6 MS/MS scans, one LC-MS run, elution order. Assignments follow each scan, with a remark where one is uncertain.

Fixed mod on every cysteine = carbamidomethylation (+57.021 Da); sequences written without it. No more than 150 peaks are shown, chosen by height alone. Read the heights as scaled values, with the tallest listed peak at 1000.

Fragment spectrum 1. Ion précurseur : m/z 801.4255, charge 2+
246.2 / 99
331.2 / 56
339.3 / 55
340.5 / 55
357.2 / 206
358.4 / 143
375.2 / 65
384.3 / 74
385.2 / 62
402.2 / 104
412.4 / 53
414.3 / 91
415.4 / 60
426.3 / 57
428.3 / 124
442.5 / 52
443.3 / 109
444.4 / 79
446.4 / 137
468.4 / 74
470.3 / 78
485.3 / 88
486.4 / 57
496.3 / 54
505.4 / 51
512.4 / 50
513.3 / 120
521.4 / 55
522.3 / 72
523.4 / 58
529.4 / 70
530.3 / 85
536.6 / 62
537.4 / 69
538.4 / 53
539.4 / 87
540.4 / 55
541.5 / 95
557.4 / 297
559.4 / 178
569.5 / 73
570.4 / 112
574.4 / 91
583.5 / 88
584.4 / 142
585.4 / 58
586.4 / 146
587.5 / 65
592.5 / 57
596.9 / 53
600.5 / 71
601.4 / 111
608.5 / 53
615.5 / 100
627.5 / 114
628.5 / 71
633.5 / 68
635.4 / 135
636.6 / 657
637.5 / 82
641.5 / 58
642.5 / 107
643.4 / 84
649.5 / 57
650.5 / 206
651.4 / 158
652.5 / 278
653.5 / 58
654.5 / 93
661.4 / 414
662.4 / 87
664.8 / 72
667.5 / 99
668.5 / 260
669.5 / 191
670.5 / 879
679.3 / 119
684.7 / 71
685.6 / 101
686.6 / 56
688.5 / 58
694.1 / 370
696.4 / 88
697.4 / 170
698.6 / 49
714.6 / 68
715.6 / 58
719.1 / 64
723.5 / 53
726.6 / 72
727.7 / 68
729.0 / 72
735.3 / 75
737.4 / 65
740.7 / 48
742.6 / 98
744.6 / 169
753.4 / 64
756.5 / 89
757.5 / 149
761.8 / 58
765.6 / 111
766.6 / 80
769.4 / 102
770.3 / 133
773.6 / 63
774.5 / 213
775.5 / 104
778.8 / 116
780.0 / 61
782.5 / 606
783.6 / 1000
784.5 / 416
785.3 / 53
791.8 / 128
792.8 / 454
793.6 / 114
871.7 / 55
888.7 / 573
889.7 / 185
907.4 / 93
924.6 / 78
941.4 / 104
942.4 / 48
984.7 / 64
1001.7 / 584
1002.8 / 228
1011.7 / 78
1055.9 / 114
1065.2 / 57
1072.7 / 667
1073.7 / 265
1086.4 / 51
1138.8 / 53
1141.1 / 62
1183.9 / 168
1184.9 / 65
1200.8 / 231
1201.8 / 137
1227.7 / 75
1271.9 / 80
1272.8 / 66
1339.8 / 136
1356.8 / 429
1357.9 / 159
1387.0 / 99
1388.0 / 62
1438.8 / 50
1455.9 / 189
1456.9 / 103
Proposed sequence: NTDAQALNLSKAEVK
Certainty: almost certain
Alternatives: n/a
Protein: Cell division protein FtsZ (ftsZ, P17865)
Stretches of unproven order: none
Fragment ions: 1072.7 -> y10, 636.6 -> y12 2+, 1001.7 -> y9, 888.7 -> y8, 792.8 -> p-H2O 2+, 1356.8 -> b13, 661.4 -> y6, 694.1 -> y13 2+, 557.4 -> y5-NH3, 1073.7 -> y10 iso1, 1200.8 -> y11, 1002.8 -> y9 iso1, 774.5 -> y7, 1455.9 -> b14, 889.7 -> y8 iso1, 697.4 -> b7-NH3, 744.6 -> y14 2+, 1357.9 -> b13 iso1, 757.5 -> y7-NH3, 584.4 -> b6-NH3, 1201.8 -> y11 iso1, 446.4 -> y4, 1339.8 -> b13-NH3, 428.3 -> y4-H2O, 513.3 -> b5-NH3, 601.4 -> b6, 775.5 -> y7 iso1, 402.2 -> b4, 941.4 -> b9, 1456.9 -> b14 iso1, 246.2 -> y2, 574.4 -> y5, 696.4 -> b7-H2O, 662.4 -> y6 iso1, 530.3 -> b5, 1271.9 -> y12, 924.6 -> b9-NH3, 1227.7 -> b12, 384.3 -> b4-H2O, 1272.8 -> y12 iso1, 984.7 -> y9-NH3, 585.4 -> b6-NH3 iso1, 331.2 -> b3, 1438.8 -> b14-NH3, 512.4 -> b5-H2O, 698.6 -> b7-NH3 iso1, 942.4 -> b9 iso1

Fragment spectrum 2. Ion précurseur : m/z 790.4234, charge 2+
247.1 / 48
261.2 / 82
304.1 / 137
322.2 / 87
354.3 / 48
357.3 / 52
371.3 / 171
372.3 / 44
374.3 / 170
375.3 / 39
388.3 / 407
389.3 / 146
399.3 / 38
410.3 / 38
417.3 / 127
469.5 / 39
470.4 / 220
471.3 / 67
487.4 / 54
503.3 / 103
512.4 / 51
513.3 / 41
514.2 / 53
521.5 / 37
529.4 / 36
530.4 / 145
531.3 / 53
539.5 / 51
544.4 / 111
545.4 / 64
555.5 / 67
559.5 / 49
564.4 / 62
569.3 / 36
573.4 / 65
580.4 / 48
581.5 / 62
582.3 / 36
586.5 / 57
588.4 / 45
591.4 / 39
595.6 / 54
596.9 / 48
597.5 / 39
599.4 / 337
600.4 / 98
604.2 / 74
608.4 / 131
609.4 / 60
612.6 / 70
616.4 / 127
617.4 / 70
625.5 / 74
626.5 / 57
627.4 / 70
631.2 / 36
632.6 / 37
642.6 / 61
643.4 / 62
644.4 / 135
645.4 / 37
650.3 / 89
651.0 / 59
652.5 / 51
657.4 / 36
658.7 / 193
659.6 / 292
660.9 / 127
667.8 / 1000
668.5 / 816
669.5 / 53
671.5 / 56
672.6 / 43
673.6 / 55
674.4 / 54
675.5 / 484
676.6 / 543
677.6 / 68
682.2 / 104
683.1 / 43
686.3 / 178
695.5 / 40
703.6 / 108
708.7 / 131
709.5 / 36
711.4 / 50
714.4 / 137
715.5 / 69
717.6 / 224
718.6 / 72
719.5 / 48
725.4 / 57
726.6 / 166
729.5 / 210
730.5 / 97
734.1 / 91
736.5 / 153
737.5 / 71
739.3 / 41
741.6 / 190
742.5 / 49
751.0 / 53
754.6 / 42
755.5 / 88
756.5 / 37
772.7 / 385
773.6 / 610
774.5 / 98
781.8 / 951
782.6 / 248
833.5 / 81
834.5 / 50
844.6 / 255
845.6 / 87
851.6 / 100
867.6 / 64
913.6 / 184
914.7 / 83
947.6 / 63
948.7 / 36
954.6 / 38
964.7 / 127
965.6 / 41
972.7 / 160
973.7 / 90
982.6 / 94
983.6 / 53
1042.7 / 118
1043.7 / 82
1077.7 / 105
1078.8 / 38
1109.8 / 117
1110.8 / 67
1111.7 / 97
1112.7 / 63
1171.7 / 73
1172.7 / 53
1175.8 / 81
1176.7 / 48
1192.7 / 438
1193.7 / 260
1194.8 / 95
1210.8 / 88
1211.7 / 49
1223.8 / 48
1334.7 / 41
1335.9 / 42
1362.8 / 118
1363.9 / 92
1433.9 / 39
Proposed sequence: LDQNHKDLLDGIAK
Certainty: almost certain
Alternatives: n/a
Protein: ATP synthase subunit alpha (atpA, P37808)
Stretches of unproven order: G11-I12
Fragment ions: 781.8 -> p-H2O 2+, 676.6 -> y12 2+, 1192.7 -> b10, 388.3 -> y4, 599.4 -> y6-NH3, 1193.7 -> b10 iso1, 844.6 -> y8, 717.6 -> b13 2+, 729.5 -> y7, 371.3 -> y4-NH3, 972.7 -> y9, 736.5 -> b6, 389.3 -> y4 iso1, 608.4 -> b5, 616.4 -> y6, 1362.8 -> b12, 1109.8 -> y10, 1077.7 -> b9, 503.3 -> y5, 851.6 -> b7, 600.4 -> y6-NH3 iso1, 730.5 -> y7 iso1, 1363.9 -> b12 iso1, 734.1 -> y13 2+, 973.7 -> y9 iso1, 845.6 -> y8 iso1, 833.5 -> b7-H2O, 737.5 -> b6 iso1, 1110.8 -> y10 iso1, 471.3 -> b4, 609.4 -> b5 iso1, 357.3 -> b3, 1223.8 -> y11, 580.4 -> a5, 372.3 -> y4-NH3 iso1, 1433.9 -> b13, 954.6 -> y9-H2O, 1078.8 -> b9 iso1

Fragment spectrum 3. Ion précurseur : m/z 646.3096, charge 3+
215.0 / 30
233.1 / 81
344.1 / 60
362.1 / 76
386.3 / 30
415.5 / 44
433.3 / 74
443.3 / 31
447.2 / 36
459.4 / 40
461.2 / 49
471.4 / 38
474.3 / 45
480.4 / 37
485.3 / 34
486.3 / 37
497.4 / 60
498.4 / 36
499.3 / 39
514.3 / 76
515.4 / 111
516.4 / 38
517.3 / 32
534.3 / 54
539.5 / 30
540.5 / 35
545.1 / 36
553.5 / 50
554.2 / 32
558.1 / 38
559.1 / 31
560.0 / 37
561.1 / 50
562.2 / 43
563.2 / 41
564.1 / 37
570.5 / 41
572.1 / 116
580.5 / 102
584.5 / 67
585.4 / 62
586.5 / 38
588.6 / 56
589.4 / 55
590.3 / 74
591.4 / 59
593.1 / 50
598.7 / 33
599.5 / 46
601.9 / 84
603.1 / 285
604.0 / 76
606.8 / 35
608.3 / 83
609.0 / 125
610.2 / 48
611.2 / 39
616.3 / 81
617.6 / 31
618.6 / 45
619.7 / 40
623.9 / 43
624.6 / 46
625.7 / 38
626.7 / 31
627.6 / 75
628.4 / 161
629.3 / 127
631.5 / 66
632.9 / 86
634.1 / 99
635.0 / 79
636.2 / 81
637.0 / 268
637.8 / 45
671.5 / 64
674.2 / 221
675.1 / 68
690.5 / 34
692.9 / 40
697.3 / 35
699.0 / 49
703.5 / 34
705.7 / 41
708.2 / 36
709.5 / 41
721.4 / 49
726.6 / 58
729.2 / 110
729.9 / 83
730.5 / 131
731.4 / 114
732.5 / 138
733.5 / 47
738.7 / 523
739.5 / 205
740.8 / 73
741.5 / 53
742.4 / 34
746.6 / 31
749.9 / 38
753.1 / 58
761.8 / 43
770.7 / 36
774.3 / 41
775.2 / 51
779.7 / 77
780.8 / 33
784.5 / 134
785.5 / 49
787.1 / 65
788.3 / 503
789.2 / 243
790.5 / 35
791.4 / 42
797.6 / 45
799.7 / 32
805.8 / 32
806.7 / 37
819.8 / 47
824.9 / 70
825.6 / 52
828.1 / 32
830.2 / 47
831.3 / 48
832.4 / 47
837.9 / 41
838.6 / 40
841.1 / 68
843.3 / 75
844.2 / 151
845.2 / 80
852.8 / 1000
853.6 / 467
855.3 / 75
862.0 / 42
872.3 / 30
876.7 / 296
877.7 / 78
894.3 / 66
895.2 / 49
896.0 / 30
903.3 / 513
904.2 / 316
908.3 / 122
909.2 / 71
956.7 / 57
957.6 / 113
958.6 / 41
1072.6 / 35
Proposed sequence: MTEVEMKEQ(deam)VQEVLDK
Certainty: about even
Alternatives: MTEVEMKEQVQ(deam)EVLDK (about even)
Fragment ions (top candidate): 852.8 -> y14 2+, 738.7 -> y12 2+, 903.3 -> y15 2+, 788.3 -> y13 2+, 674.2 -> y11 2+, 732.5 -> b12 2+, 609.0 -> y10 2+, 572.1 -> b5-H2O, 729.9 -> y12-H2O 2+, 233.1 -> b2, 362.1 -> b3, 590.3 -> b5, 461.2 -> b4, 474.3 -> y4

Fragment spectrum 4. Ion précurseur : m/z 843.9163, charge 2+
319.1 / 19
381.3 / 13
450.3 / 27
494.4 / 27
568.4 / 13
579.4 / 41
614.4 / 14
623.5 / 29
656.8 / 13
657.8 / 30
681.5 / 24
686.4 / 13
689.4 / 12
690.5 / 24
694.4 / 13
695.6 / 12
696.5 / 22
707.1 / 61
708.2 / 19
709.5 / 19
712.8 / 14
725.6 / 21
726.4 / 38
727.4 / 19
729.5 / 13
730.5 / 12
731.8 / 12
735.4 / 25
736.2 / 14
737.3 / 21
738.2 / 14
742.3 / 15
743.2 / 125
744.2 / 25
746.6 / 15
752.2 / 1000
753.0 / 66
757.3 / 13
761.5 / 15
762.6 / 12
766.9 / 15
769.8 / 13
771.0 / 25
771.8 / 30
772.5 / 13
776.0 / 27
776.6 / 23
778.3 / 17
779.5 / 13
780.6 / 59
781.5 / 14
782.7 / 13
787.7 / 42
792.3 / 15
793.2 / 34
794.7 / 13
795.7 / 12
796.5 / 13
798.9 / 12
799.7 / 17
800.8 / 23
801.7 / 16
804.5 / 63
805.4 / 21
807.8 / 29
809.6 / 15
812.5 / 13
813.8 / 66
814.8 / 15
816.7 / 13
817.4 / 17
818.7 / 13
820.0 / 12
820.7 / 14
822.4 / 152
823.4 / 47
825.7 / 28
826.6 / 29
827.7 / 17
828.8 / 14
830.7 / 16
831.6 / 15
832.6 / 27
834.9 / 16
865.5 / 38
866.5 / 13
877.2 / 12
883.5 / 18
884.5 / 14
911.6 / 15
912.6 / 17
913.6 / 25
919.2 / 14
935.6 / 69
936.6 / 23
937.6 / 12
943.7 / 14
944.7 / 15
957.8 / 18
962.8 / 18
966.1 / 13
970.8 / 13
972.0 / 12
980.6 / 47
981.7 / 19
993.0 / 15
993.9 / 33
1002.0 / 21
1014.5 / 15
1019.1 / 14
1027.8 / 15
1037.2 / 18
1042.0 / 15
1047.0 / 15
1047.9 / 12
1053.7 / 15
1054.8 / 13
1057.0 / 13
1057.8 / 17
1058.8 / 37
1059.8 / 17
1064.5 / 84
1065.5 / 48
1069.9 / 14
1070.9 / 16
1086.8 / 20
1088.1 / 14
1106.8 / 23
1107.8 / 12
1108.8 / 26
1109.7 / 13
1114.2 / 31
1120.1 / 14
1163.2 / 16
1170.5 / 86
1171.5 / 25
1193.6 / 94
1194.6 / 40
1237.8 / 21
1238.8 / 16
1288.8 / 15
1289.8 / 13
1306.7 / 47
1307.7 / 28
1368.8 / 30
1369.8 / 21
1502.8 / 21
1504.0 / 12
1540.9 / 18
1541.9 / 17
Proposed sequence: IAPVLEELDQEMGDK
Certainty: almost certain
Alternatives: n/a
Protein: Thioredoxin (trxA, P14949)
Stretches of unproven order: I1-A2, P3-V4, G13-K15
Fragment ions: 752.2 -> y13 2+, 822.4 -> y7, 743.2 -> y13-H2O 2+, 1193.6 -> y10, 1064.5 -> y9, 935.6 -> y8, 1065.5 -> y9 iso1, 1306.7 -> y11, 823.4 -> y7 iso1, 980.6 -> b9, 579.4 -> y5, 1194.6 -> y10 iso1, 865.5 -> b8, 1368.8 -> b12, 623.5 -> b6, 1307.7 -> y11 iso1, 450.3 -> y4, 494.4 -> b5, 1108.8 -> b10, 936.6 -> y8 iso1, 1237.8 -> b11, 1369.8 -> b12 iso1, 1502.8 -> y13, 981.7 -> b9 iso1, 1238.8 -> b11 iso1, 1109.7 -> b10 iso1, 866.5 -> b8 iso1, 1504.0 -> y13 iso1

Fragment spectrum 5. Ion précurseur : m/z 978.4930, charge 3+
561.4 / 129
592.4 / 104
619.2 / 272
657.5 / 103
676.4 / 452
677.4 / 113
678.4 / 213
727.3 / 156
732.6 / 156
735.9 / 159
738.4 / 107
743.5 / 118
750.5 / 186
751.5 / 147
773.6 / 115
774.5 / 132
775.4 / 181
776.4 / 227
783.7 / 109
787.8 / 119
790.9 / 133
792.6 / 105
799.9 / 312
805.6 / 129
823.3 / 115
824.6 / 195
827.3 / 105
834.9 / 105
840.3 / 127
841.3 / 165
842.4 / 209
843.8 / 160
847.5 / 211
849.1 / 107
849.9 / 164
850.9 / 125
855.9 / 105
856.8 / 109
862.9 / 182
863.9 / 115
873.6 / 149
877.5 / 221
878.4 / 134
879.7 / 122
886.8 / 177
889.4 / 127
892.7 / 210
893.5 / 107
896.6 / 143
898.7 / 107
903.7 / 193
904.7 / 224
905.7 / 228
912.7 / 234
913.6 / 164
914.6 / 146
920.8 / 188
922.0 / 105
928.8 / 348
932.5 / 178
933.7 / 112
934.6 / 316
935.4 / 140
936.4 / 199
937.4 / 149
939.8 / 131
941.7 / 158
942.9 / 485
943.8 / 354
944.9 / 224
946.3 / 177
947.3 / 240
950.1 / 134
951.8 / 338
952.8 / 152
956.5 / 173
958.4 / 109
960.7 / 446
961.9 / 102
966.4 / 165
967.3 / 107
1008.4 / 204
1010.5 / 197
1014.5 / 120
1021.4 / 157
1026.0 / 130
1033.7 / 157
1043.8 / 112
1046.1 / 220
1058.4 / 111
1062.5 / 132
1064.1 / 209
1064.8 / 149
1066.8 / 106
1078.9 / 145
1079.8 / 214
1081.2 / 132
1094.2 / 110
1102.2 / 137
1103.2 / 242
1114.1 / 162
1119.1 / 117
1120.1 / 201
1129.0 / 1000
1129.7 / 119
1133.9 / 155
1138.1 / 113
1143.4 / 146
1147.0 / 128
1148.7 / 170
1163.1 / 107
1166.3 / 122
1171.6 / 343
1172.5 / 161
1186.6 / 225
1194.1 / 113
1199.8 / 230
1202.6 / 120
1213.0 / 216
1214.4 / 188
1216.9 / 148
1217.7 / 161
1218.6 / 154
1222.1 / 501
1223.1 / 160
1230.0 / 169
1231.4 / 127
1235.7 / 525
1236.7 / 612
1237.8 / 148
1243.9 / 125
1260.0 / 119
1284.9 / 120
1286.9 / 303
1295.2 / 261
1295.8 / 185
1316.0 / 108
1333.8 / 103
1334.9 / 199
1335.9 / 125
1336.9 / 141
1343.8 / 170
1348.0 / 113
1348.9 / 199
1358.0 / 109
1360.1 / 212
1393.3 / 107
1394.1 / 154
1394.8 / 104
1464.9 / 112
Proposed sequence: SNLTLEAIAKAEN(deam)LEVSDEEVDAELTK with an M+1 precursor
Certainty: highly likely
Alternatives: n/a
Protein: Trigger factor (tig, P80698)
Stretches of unproven order: S1-I8, A9-L14, L25-K27
Fragment ions: 1129.0 -> b21 2+, 1235.7 -> y11, 1222.1 -> b23 2+, 676.4 -> y6, 799.9 -> b15 2+, 1286.9 -> b24 2+, 904.7 -> y8, 1046.1 -> y19 2+, 1079.8 -> b20 2+, 775.4 -> y7, 1148.7 -> y10, 1033.7 -> y9, 732.6 -> y13 2+, 561.4 -> y5, 677.4 -> y6 iso1

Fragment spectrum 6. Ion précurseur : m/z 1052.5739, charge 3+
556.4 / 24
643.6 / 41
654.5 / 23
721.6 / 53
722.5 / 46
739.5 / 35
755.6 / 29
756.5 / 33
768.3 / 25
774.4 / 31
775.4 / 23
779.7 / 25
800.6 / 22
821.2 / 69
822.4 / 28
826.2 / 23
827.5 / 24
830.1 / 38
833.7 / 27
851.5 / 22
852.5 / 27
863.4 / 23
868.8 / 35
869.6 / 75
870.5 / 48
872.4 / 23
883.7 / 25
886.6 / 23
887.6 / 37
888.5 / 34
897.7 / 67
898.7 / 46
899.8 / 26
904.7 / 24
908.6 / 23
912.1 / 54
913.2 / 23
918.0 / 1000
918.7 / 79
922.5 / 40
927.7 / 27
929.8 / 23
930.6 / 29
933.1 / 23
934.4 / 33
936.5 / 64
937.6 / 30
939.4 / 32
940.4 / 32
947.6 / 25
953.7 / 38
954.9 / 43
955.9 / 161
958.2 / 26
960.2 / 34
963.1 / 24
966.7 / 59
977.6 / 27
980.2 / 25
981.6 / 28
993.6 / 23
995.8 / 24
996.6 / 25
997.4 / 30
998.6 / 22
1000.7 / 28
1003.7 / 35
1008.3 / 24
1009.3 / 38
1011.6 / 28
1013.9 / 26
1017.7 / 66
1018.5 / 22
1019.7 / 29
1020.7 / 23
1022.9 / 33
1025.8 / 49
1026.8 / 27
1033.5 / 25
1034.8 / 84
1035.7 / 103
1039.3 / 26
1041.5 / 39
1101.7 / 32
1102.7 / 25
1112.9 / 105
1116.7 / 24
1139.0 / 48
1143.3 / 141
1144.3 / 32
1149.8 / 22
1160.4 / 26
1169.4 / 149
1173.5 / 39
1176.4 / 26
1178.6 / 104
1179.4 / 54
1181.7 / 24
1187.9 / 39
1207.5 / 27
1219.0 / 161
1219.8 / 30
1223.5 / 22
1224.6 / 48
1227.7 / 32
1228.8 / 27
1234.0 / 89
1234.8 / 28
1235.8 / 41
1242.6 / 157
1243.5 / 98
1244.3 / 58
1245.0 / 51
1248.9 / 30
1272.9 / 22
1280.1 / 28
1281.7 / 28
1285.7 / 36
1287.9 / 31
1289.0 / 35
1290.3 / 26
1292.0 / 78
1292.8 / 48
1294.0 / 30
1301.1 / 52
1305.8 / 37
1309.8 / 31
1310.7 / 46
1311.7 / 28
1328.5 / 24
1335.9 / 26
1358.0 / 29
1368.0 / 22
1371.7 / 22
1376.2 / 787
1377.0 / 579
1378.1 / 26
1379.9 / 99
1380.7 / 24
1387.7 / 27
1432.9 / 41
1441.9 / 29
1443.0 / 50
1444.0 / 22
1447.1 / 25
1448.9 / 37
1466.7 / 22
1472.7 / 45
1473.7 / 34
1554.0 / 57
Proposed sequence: none found

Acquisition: The sample was taken from Bacillus subtilis subsp. subtilis str. 168. Cells sonicated; optional small-protein enrichment on 8.5 nm pore styrene-divinylbenzene resin; TCEP/iodoacetamide; digestion with trypsin, Lys-C or Arg-C (RapiGest in main experiment); C18 tips; nanoLC C18 20 cm; top20 CID on Orbitrap Elite or top10 HCD on Q Exactive. Conditions of this sample: strain: 168 trp+; material: cells (intracellular proteins); extract: Arg-C digest; method: LTQ Orbitrap Elite, CID. The peptides come from proteins digested with trypsin. Fragmentation by CID. The fragment scans are low resolution (about ±0.5 m/z).